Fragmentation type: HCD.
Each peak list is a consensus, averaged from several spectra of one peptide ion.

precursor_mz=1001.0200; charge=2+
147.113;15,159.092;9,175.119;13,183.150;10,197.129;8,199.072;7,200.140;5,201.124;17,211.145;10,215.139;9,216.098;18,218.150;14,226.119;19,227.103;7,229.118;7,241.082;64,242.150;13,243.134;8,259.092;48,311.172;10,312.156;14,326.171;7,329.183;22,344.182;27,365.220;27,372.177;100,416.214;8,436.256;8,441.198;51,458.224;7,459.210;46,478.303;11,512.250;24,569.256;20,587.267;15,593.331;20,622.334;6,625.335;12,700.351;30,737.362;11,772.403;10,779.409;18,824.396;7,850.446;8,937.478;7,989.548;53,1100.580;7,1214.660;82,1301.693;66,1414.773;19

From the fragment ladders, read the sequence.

The precursor ion at m/z 1001.0200 carries charge 2+, so its neutral mass is 2000.025 Da.

We read the y series from the C-terminus, starting from water plus a proton (19.018):
y1 147.113: +128.095 = K
y2 218.150: +71.037 = A
y3 365.220: +147.070 = F
y4 478.303: +113.083 = L/I
y5 593.331: +115.028 = D
y6 779.409: +186.078 = W
y8 989.548: +210.139 = maybe L/I + P; order not shown
y10 1214.660: +225.112 = maybe P + Q; order not shown
y11 1301.693: +87.033 = S
y12 1414.773: +113.080 = L/I
Going from the last y ion to the whole peptide (MH+): 586.26 = an unresolved gap

The b ions, taken from the N-terminus, build up from a proton (1.007):
b2 259.092: +258.085 = maybe E + E
b3 372.177: +113.085 = L/I
b4 459.210: +87.033 = S
b5 587.267: +128.057 = Q
b6 700.351: +113.084 = L/I

Together the steps give (258.085 Da)LSQLS(225.112 Da)(210.139 Da)WDLFAK, with each open stretch written as its mass. Leu and Ile weigh the same, so both are written L.

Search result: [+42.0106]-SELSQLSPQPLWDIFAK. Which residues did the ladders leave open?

258.085 Da is [+42.0106]-SE, whose residues add up to 258.085.
225.112 Da is PQ, whose residues add up to 225.111.
210.139 Da is PL, whose residues add up to 210.137.
Calculated mass 2000.025 Da; observed 2000.025 Da.

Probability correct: 0.99
Interpreted peaks: 147.113 -> y1, 159.092 -> immonium W, 183.150 -> int PL-CO, 200.140 -> y2-H2O, 201.124 -> y2-NH3, 211.145 -> int PL, 215.139 -> int EL-CO, 216.098 -> int SQ, 218.150 -> y2, 226.119 -> int PQ, 229.118 -> int DI, 241.082 -> b2-H2O, 242.150 -> int QL, 243.134 -> int EL, 259.092 -> b2, 311.172 -> int LSQ-H2O, 329.183 -> int LSQ, 344.182 -> a3, 365.220 -> y3, 372.177 -> b3, 416.214 -> int SQLS, 436.256 -> int PQPL, 441.198 -> b4-H2O, 458.224 -> int ELSQ, 459.210 -> b4, 478.303 -> y4, 512.250 -> int PLWD, 569.256 -> b5-H2O, 587.267 -> b5, 593.331 -> y5, 622.334 -> int PQPLW, 625.335 -> int PLWDI, 700.351 -> b6, 737.362 -> int PQPLWD, 772.403 -> int PLWDIF, 779.409 -> y6, 989.548 -> y8, 1100.580 -> y9-NH3, 1214.660 -> y10, 1301.693 -> y11, 1414.773 -> y12